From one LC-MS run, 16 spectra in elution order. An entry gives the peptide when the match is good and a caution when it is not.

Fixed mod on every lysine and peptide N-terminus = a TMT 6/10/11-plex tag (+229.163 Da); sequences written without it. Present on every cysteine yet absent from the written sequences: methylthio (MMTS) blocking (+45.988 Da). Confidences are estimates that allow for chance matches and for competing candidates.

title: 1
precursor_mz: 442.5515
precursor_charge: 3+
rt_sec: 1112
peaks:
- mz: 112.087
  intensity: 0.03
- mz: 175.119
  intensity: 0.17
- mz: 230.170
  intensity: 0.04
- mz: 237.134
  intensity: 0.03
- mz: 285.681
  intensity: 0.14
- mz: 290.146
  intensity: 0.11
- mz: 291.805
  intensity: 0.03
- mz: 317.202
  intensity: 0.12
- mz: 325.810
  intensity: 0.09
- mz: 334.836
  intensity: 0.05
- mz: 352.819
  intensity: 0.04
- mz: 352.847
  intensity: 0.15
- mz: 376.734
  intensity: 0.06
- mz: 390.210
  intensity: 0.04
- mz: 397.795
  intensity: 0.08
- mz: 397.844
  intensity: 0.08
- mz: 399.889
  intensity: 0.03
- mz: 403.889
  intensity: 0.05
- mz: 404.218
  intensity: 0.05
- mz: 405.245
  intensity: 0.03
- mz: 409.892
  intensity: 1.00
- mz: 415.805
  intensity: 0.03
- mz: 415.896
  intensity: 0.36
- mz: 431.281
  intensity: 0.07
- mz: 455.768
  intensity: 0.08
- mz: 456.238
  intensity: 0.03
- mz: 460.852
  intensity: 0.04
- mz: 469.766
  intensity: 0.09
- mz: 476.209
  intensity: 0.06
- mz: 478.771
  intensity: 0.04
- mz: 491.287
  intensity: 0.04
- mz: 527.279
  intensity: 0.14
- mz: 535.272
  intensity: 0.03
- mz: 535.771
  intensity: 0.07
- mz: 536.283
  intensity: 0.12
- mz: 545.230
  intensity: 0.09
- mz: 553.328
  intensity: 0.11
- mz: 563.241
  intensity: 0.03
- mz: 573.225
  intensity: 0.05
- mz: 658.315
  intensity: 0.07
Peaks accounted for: {"y1 +R": 175.119, "y2 +D": 290.146, "y4 +GE": 476.209, "b1 +S": 317.202, "b3^2 +PR": 285.681, "y5-H3PO4": 545.230, "y6-H3PO4": 658.315, "y8-H3PO4^2": 456.238, "b3-NH3": 553.328, "b5-H3PO4^2": 376.734, "b6-H3PO4^2": 405.245, "b7-H3PO4^2": 469.766, "b8-H3PO4^2": 527.279, "precursor-H3PO4^3": 409.892, "imm(R-NH3)": 112.087, "tag ion": 230.170}
Peptide: SPRIS[Phospho]GEDR (high)
Elemental formula: C48[13C]4H90N16[15N]O21P
Calculated monoisotopic mass: 1324.6339 Da
Order taken from the database: P2-R3, I4-S5, G6-E7

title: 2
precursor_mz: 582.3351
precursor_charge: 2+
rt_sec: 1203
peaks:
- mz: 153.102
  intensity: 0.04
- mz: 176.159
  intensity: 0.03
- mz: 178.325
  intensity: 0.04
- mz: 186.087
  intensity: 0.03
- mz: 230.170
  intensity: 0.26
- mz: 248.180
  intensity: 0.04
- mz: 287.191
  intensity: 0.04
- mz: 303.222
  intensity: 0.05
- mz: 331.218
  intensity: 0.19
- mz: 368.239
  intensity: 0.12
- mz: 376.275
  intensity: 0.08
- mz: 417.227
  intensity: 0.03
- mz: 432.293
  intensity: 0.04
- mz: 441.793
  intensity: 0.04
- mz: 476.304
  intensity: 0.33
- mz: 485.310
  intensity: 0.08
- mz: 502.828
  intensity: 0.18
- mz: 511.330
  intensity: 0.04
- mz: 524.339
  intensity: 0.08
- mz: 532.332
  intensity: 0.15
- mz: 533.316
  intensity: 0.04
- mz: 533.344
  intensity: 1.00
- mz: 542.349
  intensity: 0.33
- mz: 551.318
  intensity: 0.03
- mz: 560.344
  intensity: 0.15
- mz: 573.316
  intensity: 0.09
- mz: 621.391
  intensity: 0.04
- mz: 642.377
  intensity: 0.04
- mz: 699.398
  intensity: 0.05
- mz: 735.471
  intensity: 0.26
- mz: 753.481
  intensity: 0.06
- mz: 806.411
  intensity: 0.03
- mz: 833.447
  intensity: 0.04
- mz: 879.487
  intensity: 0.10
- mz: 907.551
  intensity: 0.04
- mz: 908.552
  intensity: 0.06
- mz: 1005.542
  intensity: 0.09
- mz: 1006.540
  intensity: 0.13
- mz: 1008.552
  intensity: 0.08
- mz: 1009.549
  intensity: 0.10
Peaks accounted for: none made
Peptide: not identified

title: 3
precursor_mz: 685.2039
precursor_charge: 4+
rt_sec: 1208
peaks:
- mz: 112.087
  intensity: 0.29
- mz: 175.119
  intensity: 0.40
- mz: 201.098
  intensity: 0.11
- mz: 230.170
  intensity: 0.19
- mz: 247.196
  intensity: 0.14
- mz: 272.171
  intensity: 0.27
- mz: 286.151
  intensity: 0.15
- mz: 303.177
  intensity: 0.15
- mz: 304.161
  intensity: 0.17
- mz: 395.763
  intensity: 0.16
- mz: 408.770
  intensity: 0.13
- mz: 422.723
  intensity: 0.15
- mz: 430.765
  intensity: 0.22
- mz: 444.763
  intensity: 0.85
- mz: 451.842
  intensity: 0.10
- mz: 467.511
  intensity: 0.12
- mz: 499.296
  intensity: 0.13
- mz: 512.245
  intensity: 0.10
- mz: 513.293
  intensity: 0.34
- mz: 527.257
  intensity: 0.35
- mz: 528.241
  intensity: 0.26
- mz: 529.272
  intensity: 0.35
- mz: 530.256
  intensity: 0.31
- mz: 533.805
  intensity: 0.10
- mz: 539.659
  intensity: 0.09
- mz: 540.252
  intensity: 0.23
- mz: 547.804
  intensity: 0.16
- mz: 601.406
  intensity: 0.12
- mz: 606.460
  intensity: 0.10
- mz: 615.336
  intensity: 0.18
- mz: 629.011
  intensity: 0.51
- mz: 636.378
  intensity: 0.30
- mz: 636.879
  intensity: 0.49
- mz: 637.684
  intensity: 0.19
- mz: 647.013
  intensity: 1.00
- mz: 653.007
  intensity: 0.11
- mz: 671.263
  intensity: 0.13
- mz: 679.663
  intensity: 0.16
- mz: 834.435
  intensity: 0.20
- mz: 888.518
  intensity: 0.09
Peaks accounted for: {"tag ion": 230.170}
Peptide: KPIPEEKKPTALLK (low)

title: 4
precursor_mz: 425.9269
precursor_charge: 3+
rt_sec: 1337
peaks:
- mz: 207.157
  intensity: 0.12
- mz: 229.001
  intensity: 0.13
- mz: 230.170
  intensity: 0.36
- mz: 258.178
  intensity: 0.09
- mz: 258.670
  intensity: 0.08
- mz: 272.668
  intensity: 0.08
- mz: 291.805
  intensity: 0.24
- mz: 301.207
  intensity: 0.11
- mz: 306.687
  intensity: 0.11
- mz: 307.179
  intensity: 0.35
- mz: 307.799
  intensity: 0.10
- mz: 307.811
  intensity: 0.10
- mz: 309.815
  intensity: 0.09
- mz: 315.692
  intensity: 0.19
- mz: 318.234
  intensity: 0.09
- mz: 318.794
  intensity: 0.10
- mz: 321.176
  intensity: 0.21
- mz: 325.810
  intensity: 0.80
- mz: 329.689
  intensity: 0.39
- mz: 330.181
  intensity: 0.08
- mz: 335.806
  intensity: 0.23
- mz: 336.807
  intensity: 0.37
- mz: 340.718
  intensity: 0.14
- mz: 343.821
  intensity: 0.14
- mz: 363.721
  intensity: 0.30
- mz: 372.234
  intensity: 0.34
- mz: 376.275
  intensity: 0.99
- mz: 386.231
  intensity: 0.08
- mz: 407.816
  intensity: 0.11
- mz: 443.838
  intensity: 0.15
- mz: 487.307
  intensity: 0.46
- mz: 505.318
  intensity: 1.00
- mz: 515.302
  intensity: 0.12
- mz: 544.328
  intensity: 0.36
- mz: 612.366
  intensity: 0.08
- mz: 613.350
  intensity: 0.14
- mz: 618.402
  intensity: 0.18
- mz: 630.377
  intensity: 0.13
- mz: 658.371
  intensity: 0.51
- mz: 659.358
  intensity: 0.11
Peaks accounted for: {"y1 +K": 376.275, "y2 +E": 505.318, "y3 +L": 618.402, "b3 +SIN": 544.328, "b4 +N": 658.371, "y2-H2O": 487.307, "a4": 630.377, "tag ion": 230.170}
Peptide: SINNLEK (moderate)

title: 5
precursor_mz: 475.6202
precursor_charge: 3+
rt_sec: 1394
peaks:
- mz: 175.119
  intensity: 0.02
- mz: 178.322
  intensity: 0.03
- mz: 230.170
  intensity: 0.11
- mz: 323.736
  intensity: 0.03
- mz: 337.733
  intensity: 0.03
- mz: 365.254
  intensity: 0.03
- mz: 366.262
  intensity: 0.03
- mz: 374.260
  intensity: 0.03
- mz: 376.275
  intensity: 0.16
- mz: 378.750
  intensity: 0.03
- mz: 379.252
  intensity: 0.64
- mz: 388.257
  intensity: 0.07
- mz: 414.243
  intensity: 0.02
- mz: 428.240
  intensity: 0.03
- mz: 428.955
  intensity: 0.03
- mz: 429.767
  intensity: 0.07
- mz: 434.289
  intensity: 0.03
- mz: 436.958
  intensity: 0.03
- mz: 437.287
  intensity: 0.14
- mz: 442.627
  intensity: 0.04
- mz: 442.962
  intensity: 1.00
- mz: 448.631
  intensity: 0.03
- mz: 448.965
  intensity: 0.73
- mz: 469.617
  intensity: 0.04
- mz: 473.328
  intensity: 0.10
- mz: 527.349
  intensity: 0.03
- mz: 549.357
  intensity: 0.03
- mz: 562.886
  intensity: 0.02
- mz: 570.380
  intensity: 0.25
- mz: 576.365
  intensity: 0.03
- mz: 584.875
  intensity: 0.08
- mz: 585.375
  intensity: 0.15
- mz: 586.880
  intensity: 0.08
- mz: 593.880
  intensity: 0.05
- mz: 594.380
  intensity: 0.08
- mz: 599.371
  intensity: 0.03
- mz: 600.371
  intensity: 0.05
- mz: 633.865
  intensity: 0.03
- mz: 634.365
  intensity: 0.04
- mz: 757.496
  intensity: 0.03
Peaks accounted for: none made
Peptide: unidentified

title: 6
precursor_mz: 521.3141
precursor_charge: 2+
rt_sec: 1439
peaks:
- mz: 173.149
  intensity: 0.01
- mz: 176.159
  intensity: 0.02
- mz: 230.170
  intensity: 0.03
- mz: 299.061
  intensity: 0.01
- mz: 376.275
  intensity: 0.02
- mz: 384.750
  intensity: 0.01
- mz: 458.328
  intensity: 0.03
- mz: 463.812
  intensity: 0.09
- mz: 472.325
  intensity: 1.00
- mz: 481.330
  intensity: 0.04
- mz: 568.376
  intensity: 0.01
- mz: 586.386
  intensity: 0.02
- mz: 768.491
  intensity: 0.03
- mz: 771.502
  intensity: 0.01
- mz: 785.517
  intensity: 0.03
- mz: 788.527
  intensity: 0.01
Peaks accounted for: none made
Peptide: unassigned

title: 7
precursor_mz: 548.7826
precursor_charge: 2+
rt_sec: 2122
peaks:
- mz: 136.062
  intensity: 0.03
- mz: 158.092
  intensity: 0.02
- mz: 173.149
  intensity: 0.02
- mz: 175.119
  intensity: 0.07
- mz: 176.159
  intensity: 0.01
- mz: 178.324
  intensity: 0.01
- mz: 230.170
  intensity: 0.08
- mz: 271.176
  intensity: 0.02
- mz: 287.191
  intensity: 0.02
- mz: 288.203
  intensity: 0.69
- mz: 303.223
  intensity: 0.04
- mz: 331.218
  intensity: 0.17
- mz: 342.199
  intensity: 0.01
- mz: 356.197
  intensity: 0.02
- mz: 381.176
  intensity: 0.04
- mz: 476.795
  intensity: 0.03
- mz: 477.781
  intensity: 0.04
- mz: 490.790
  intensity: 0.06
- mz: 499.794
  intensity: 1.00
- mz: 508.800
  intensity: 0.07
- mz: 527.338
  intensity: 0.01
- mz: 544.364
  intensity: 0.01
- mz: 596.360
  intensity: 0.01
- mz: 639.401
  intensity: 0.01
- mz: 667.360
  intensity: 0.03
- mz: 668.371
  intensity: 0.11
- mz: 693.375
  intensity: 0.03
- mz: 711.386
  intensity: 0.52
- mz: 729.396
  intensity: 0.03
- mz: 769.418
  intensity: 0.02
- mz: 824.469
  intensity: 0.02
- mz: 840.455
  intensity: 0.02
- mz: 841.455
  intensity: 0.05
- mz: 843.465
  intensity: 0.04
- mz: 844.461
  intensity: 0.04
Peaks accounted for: {"y1 +R": 175.119, "y2 +L": 288.203, "b1 +T": 331.218, "b3 +PV": 527.338, "y1-NH3": 158.092, "y2-NH3": 271.176, "y6-H3PO4": 668.371, "b4-H3PO4": 596.360, "b5-H3PO4": 711.386, "b6-H3PO4": 824.469, "a1": 303.223, "precursor-H3PO4^2": 499.794, "tag ion": 230.170}
Peptide: TPVS[Phospho]DLR (high)
Elemental formula: C41[13C]4H79N11[15N]O17P
Calculated monoisotopic mass: 1095.5528 Da
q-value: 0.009
Order taken from the database: P2-V3, S4-D5

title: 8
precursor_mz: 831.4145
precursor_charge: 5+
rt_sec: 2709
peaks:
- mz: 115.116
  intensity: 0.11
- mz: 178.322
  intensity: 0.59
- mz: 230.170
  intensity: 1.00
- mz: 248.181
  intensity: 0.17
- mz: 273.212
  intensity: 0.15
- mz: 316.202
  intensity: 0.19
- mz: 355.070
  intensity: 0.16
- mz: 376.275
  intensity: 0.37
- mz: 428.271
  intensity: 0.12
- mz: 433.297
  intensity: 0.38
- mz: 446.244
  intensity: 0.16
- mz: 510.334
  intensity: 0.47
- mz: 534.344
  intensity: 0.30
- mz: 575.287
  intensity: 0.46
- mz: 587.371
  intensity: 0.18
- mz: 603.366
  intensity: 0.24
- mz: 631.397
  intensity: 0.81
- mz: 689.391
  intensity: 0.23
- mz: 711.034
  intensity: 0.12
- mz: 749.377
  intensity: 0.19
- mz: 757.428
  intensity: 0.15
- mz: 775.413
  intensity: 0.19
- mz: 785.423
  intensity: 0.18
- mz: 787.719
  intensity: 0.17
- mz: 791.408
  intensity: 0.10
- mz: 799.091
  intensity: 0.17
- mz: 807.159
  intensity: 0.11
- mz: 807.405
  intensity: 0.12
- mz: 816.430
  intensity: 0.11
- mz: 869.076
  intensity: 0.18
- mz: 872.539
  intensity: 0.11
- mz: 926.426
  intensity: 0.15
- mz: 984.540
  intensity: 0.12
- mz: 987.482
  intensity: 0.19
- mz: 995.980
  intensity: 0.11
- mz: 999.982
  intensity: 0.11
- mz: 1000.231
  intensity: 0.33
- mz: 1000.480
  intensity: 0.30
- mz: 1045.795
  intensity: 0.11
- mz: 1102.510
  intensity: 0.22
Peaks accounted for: none made
Peptide: unknown

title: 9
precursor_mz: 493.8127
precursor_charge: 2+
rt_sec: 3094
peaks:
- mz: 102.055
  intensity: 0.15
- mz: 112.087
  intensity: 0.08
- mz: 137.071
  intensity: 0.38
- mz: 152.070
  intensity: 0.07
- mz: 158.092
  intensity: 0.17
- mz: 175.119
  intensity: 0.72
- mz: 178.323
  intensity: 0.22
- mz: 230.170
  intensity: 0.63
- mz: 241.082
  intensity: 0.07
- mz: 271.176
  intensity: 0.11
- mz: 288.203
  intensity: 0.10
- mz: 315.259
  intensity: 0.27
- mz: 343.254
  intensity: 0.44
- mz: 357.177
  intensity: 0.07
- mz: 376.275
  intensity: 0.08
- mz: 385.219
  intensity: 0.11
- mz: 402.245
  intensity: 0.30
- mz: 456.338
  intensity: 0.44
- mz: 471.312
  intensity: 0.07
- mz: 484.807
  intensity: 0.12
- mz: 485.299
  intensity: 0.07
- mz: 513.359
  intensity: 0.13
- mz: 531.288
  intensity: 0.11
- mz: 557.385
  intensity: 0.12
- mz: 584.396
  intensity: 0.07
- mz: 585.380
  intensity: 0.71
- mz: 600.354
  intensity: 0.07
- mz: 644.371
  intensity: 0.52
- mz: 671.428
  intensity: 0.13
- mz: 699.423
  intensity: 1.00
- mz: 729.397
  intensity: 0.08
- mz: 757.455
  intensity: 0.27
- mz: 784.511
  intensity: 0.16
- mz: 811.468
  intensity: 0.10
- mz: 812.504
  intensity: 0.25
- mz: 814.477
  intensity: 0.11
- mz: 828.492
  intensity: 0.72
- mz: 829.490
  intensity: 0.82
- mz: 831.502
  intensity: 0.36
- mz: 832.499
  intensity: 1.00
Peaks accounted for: {"y1 +R": 175.119, "y2 +L": 288.203, "y5 +GAD": 531.288, "y6 +I": 644.371, "b1 +I": 343.254, "b2 +I": 456.338, "b3 +G": 513.359, "b4 +A": 584.396, "b5 +D": 699.423, "b6 +L": 812.504, "y1-NH3": 158.092, "y2-NH3": 271.176, "y3-H2O": 385.219, "a1": 315.259, "a5": 671.428, "a6": 784.511, "precursor-H2O^2": 484.807, "precursor-NH3^2": 485.299, "internal IGAD": 357.177, "imm(R-NH3)": 112.087, "tag ion": 230.170}
Peptide: IIGADLR (moderate); else ILGADLR (very low)

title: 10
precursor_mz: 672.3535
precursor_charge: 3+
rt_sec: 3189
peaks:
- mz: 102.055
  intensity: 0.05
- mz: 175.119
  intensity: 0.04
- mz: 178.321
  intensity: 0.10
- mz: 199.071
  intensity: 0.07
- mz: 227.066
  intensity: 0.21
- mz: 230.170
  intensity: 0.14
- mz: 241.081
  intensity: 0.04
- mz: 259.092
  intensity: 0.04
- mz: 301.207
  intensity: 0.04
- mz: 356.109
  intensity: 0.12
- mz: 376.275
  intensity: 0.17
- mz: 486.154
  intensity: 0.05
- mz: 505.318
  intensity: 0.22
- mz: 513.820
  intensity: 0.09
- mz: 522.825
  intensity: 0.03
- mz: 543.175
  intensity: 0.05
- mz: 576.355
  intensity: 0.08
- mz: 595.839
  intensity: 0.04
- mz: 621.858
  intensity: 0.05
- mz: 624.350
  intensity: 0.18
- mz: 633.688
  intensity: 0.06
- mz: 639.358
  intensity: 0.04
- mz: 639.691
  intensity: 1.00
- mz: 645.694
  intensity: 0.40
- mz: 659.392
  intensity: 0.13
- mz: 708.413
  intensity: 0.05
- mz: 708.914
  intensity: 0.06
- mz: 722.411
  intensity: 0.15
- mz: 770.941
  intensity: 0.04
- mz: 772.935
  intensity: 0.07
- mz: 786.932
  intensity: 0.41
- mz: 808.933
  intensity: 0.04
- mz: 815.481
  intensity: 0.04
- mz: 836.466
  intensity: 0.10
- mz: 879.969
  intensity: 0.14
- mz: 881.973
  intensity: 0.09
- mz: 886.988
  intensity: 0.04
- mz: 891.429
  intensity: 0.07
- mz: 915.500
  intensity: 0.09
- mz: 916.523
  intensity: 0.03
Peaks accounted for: none made
Peptide: not identified

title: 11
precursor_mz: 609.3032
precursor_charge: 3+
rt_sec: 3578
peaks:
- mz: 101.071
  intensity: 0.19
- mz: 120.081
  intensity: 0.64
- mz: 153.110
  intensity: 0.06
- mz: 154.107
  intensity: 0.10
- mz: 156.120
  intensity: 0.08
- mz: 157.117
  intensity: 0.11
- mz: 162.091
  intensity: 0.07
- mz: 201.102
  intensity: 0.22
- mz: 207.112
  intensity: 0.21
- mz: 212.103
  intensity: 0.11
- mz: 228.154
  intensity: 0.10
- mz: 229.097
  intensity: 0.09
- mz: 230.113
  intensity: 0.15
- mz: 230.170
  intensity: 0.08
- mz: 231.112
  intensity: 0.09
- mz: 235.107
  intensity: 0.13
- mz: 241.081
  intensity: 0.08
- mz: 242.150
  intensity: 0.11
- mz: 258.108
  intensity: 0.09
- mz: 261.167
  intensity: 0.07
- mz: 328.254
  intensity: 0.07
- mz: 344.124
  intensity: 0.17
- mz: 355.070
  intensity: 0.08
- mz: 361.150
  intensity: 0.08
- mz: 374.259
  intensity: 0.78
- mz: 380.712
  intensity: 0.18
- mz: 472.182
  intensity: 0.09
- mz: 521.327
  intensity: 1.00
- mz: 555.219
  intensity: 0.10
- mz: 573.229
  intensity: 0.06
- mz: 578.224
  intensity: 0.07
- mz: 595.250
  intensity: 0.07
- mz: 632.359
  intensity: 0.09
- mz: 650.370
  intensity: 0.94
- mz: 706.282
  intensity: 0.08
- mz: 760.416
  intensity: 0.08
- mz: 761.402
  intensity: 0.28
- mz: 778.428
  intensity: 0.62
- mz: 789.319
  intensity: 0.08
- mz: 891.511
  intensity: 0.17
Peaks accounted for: none made
Peptide: unidentified

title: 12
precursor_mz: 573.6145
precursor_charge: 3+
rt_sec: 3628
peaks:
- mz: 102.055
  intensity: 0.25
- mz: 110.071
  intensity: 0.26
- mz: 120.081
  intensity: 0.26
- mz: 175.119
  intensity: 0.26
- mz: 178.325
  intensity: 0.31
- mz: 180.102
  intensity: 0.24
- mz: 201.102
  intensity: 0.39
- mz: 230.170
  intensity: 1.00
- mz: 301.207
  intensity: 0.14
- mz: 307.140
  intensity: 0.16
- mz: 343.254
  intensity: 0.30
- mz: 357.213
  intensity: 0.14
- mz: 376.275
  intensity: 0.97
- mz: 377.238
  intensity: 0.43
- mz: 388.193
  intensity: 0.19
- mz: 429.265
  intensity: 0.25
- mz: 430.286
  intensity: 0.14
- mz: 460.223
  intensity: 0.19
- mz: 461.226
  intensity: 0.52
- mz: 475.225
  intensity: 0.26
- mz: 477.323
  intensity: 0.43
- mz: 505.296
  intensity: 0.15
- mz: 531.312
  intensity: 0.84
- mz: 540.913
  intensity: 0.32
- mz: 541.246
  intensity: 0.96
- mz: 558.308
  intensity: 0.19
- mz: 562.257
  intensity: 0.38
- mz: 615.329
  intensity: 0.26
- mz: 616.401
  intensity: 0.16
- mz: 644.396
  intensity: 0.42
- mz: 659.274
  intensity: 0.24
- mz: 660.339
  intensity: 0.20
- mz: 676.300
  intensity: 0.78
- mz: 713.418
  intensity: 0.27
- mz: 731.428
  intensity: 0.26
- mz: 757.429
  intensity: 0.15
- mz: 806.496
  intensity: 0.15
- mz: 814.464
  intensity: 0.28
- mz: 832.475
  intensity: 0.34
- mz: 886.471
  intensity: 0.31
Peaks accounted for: {"y1 +R": 175.119, "b1 +F": 377.238, "b3 +PG": 531.312, "b4 +L": 644.396, "b5 +S": 731.428, "b6 +T": 832.475, "y4-H3PO4": 388.193, "y5-H3PO4": 475.225, "y6-H3PO4": 562.257, "y7-H3PO4": 676.300, "b5-H2O": 713.418, "b6-H2O": 814.464, "a4": 616.401, "imm(F)": 120.081, "tag ion": 230.170}
Peptide: FPGLSTLNSSGSS[Phospho]R (low); else FPGLSTLNSSGS[Phospho]SR (very low); else FPGLSTLNSS[Phospho]GSSR (very low)

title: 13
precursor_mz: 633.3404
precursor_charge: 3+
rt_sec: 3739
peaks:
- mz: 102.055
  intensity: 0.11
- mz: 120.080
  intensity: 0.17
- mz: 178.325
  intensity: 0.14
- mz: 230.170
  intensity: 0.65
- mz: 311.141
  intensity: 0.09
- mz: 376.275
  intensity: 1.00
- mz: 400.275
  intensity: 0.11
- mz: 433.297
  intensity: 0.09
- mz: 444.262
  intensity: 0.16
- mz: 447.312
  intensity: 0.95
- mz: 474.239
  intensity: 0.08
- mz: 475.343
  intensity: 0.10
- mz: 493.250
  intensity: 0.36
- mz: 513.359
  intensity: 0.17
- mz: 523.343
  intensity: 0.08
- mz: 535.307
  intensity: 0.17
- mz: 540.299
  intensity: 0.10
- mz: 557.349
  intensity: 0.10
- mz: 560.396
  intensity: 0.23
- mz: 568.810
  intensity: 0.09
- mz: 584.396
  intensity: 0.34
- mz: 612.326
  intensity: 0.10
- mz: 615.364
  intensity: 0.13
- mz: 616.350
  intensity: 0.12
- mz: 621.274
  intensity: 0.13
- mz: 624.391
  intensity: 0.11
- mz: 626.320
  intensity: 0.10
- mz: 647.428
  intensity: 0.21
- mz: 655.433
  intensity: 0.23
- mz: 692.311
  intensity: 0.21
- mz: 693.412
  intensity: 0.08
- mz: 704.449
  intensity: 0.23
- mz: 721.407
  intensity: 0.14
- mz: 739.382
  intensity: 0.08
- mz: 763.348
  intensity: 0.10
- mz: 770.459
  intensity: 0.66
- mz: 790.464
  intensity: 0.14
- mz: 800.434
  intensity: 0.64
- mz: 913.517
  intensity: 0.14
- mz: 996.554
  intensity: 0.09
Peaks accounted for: {"y1 +K": 376.275, "y3 +FT": 624.391, "y6^2 +PPS[Phospho]": 493.250, "b3 +VLD": 557.349, "b5 +QD": 800.434, "b6 +I": 913.517, "y4-H3PO4": 693.412, "y5-H3PO4": 790.464, "y6-H3PO4^2": 444.262, "imm(F)": 120.080, "tag ion": 230.170}
Peptide: VLDQDIPPS[Phospho]FTK (high)
Elemental formula: C78[13C]8H139N16[15N]2O27P
Calculated monoisotopic mass: 1897.0004 Da
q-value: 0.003
Order taken from the database: V1-D3, Q4-D5, P7-S9, F10-T11

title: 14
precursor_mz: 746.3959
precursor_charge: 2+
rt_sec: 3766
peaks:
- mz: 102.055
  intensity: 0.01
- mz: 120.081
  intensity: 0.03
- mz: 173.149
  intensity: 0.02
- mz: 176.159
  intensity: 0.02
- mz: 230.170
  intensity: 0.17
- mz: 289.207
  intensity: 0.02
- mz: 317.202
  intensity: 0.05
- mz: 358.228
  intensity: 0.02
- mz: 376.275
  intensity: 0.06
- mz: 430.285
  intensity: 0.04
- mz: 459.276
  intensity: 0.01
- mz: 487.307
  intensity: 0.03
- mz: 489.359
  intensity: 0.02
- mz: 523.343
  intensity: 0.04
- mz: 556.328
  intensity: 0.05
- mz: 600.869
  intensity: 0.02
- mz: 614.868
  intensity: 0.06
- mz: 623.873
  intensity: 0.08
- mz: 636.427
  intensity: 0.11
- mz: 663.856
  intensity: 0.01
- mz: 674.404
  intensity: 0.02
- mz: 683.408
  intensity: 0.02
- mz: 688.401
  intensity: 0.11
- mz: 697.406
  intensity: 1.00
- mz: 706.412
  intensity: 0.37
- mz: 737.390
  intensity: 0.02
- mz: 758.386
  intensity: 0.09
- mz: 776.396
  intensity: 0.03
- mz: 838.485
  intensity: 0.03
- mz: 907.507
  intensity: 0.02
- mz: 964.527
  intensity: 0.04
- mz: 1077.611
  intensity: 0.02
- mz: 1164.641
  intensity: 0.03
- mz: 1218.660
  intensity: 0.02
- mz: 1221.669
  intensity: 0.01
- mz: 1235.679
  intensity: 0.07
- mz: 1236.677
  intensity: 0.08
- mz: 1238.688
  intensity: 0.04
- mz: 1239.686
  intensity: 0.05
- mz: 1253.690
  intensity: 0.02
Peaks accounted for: {"y2 +KF": 523.343, "y3 +L": 636.427, "y5 +SD": 838.485, "b1 +S": 317.202, "b2 +L": 430.285, "b3 +G": 487.307, "b8^2": 663.856, "y6-H3PO4": 907.507, "y7-H3PO4": 964.527, "y8-H3PO4": 1077.611, "b4-H3PO4": 556.328, "b6-H3PO4": 758.386, "b8-H3PO4^2": 614.868, "a1": 289.207, "precursor-H3PO4^2": 697.406, "precursor-H2O^2": 737.390, "imm(F)": 120.081, "tag ion": 230.170}
Peptide: SLGS[Phospho]SDLKF (high)
Elemental formula: C58[13C]8H109N12[15N]2O22P
Calculated monoisotopic mass: 1490.7788 Da
Order taken from the database: S5-D6

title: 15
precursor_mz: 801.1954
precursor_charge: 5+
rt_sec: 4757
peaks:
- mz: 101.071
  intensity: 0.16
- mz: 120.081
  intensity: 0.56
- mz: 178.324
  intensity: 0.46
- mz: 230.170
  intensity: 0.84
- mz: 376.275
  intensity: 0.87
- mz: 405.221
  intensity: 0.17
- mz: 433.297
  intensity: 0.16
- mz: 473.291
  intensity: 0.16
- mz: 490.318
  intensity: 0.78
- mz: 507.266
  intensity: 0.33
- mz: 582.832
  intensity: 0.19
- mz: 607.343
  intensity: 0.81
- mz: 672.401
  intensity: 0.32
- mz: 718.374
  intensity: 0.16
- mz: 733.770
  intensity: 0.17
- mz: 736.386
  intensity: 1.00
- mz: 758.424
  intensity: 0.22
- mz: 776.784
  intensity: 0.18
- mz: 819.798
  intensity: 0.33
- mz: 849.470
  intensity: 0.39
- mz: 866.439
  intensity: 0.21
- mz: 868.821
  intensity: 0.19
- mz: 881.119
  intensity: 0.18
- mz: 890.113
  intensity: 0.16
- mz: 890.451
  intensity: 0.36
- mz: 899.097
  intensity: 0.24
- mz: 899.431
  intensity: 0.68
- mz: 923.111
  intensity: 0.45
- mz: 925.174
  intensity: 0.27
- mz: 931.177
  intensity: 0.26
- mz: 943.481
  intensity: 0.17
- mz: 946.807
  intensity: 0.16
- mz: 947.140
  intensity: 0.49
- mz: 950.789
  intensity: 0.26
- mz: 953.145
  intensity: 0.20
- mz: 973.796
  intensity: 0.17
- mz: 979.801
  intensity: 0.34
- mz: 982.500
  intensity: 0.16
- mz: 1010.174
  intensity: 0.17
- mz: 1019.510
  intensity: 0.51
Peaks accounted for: none made
Peptide: none found

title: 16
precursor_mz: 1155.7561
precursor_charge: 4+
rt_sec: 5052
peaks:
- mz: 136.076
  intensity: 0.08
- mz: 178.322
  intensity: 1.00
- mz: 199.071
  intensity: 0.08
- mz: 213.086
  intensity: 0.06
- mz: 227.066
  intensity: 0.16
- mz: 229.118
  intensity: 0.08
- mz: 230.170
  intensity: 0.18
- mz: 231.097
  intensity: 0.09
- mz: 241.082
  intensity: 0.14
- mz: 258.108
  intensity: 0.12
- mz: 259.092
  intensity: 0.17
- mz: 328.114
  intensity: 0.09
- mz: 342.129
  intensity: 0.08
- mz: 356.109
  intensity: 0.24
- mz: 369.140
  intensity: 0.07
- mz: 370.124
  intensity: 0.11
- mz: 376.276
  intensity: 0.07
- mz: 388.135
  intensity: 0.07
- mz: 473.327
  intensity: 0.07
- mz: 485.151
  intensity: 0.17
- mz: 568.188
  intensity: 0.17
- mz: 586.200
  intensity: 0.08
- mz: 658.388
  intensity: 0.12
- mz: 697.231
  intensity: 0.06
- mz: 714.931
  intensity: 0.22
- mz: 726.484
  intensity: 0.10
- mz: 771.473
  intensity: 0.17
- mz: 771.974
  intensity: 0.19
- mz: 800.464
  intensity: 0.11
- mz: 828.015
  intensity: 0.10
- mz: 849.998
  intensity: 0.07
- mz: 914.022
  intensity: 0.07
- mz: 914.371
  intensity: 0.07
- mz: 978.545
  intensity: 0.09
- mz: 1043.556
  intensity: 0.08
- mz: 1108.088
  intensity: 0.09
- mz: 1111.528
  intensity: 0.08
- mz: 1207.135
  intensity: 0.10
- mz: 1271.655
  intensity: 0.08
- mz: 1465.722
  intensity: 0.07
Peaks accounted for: none made
Peptide: no confident match

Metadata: Sample species: Mus musculus. Experimental condition: strain: C57BL/6J; material: quadriceps muscle; extract: TiO2 phosphopeptide enrichment (acetyl-lysine flow-through); sex: female; mixed groups: young, aged, aged + Corylin, pooled reference. Digestion protease: trypsin. The experiment used Orbitrap Fusion Lumos as its mass spectrometer.